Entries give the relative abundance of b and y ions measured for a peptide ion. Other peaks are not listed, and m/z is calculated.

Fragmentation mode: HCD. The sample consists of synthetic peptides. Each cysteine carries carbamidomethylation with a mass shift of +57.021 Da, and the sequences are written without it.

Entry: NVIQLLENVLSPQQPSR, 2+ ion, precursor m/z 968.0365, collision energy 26
712.3737;100 y6 / 799.4057;89 y7 / 912.4897;55 y8 / 359.2037;44 y3 /
1023.5833;38 b9 / 1254.6437;31 y11 / 1125.6011;25 y10 / 568.3453;22 b5 /
1367.7278;19 y12 / 214.1186;14 b2 / 327.2027;14 b3 / 1136.6674;14 b10 /
455.2613;13 b4 / 810.4720;13 b7 / 681.4294;11 b6 / 1011.5582;11 y9 /
1223.6995;10 b11 / 487.2623;9 y4 / 924.5149;7 b8 / 1480.8118;7 y13 /
1608.8704;6 y14 / 175.1190;3 y1 / 804.9388;3 y14(2+) / 615.3209;1 y5 /
1576.8694;1 b14

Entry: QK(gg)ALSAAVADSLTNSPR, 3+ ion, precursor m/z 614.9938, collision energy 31
574.2944;100 y5 / 784.4312;94 b7 / 889.4374;71 y8 / 960.4745;67 y9 /
774.4105;49 y7 / 392.7192;34 b7(2+) / 687.3784;33 y6 / 473.2467;26 y4 /
442.2534;23 b8(2+) / 713.3940;23 b6 / 883.4996;23 b8 / 272.1717;16 y2 /
359.2037;9 y3 / 477.7720;9 b9(2+) / 601.3122;9 y12(2+) / 1059.5430;8 y10 /
578.8015;7 b11(2+) / 175.1190;6 y1

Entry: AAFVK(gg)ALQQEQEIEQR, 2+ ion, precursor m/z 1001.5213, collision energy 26
1371.6863;100 y11 / 1187.5651;81 y9 / 432.2201;71 y3 / 1059.5065;71 y8 /
1300.6492;68 y10 / 807.4157;54 y12(2+) / 631.3562;53 b5 / 931.4479;49 y7 /
815.4774;47 b7 / 290.1499;44 b3 / 856.9500;40 y13(2+) / 702.3933;39 b6 /
930.4841;37 y14(2+) / 802.4053;32 y6 / 545.3042;31 y4 / 943.5359;31 b8 /
303.1775;30 y2 / 1613.8242;26 y12 / 674.3468;25 y5 / 389.2183;23 b4 /
1071.5946;19 b9 / 1570.8224;19 b13 / 175.1190;18 y1 / 1200.6372;13 b10 /
1457.7383;12 b12 / 1328.6957;10 b11 / 1699.8650;7 b14 / 966.0027;6 y15(2+) /
1827.9236;4 b15 / 1712.8926;3 y13

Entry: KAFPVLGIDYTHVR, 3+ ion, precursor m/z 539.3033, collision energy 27
635.3511;100 y11(2+) / 790.3842;87 y6 / 713.4344;65 b7 / 543.3289;54 b5 /
512.2939;45 y4 / 708.8853;45 y12(2+) / 675.3573;44 y5 / 960.4897;43 y8 /
395.6957;33 y6(2+) / 480.7485;31 y8(2+) / 537.2905;30 y9(2+) / 411.2463;29 y3 /
338.1823;28 y5(2+) / 347.2078;24 b3 / 656.4130;20 b6 / 941.5455;18 b9 /
1073.5739;18 y9 / 744.4039;17 y13(2+) / 452.2378;16 y7(2+) / 357.2209;12 b7(2+) /
175.1190;11 y1 / 274.1874;11 y2 / 256.6506;10 y4(2+) / 200.1394;9 b2 /
328.7101;9 b6(2+) / 444.2605;9 b4 / 826.5186;9 b8 / 903.4683;9 y7 /
586.8248;8 y10(2+) / 206.1268;7 y3(2+) / 671.8613;4 b12(2+) / 1104.6088;3 b10 /
1172.6422;3 y10 / 272.1681;2 b5(2+) / 413.7629;2 b8(2+) / 471.2764;2 b9(2+) /
603.3319;2 b11(2+) / 721.3956;2 b13(2+) / 1205.6565;2 b11 / 1269.6949;2 y11 /
222.6339;1 b4(2+)

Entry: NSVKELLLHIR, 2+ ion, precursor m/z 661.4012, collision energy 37
893.5567;100 y7 / 1021.6517;84 y8 / 764.5141;70 y6 / 175.1190;60 y1 /
651.4301;48 y5 / 202.0822;46 b2 / 538.3460;34 y4 / 425.2619;26 y3 /
301.1506;18 b3 / 511.3295;17 y8(2+) / 288.2030;14 y2 / 1120.7201;14 y9 /
558.2882;10 b5 / 604.3797;5 y10(2+) / 671.3723;5 b6 / 560.8637;4 y9(2+) /
447.2820;2 y7(2+)

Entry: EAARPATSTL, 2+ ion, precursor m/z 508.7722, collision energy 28
233.1496;100 y2 / 784.3948;95 b8 / 885.4424;95 b9 / 132.1019;86 y1 /
697.3628;62 b7 / 816.4574;40 y8 / 428.2252;29 b4 / 596.3151;18 b6 /
589.3192;16 y6 / 201.0870;15 b2 / 320.1816;10 y3 / 443.2249;9 b9(2+) /
745.4203;9 y7 / 272.1241;5 b3 / 887.4945;5 y9 / 392.7010;4 b8(2+) /
421.2293;4 y4 / 349.1850;3 b7(2+)

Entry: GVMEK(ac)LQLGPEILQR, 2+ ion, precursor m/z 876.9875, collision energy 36
812.4625;100 y7 / 925.5466;53 y8 / 1053.6051;50 y9 / 1166.6892;46 y10 /
755.4410;28 y6 / 175.1190;17 y1 / 529.3456;15 y4 / 1336.7947;15 y11 /
416.2616;14 y3 / 303.1775;9 y2 / 288.1376;6 b3 / 587.2858;6 b5 /
1465.8373;6 y12 / 417.1802;4 b4 / 700.3698;4 b6 / 157.0972;3 b2 /
658.3882;1 y5

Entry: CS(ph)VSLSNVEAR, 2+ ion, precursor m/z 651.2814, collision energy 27
875.4581;100 y8 / 675.3420;72 y6 / 788.4261;34 y7 / 588.3100;16 y5 /
974.5266;15 y9 / 375.1987;13 y3 / 246.1561;10 y2 / 438.2327;9 y8(2+) /
328.0363;8 b2 / 474.2671;8 y4 / 175.1190;6 y1 / 427.1047;6 b3 /
514.1367;4 b4 / 1141.5249;3 y10 / 394.7167;2 y7(2+)

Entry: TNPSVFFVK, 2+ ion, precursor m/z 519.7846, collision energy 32
823.4713;100 y7 / 412.2393;65 y7(2+) / 216.0979;45 b2 / 726.4185;28 y6 /
540.3181;19 y4 / 393.2496;14 y3 / 639.3865;13 y5 / 147.1128;11 y1 /
246.1812;7 y2 / 937.5142;1 y8

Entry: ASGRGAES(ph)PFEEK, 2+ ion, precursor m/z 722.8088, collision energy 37
147.1128;100 y1 / 276.1554;75 y2 / 649.3192;73 y5 / 629.3002;66 b7 /
405.1980;33 y3 / 500.2576;23 b6 / 372.1990;19 b4 / 552.2664;18 y4 /
1040.4197;14 b10 / 159.0764;11 b2 / 429.2205;6 b5

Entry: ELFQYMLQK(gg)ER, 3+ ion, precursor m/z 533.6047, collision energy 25
541.2766;100 y7(2+) / 678.8401;74 y9(2+) / 674.3580;65 y4 / 546.2994;51 y3 /
787.4421;47 y5 / 394.2247;39 y5(2+) / 459.7449;38 y6(2+) / 605.3058;35 y8(2+) /
1081.5459;26 y7 / 304.1616;22 y2 / 681.3243;17 b5 / 918.4825;17 y6 /
243.1339;16 b2 / 337.6826;15 y4(2+) / 175.1190;11 y1 / 273.6534;10 y3(2+) /
812.3647;10 b6 / 735.3821;3 y10(2+)

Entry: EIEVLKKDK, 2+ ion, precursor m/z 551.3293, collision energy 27
147.1128;100 y1 / 859.5247;70 y7 / 631.4138;45 y5 / 730.4822;35 y6 /
955.5459;35 b8 / 243.1339;30 b2 / 430.2660;30 y7(2+) / 486.8080;25 y8(2+) /
518.3297;25 y4 / 372.1765;20 b3 / 471.2449;20 b4 / 262.1397;15 y2 /
390.2347;15 y3 / 478.2766;15 b8(2+) / 840.5189;5 b7

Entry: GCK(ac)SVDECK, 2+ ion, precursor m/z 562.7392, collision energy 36
737.3134;100 y6 / 307.1435;84 y2 / 551.2130;55 y4 / 907.4189;55 y7 /
650.2814;32 y5 / 436.1860;31 y3 / 218.0594;28 b2 / 147.1128;20 y1 /
388.1649;19 b3 / 454.2131;10 y7(2+) / 534.2285;3 y8(2+) / 475.1970;2 b4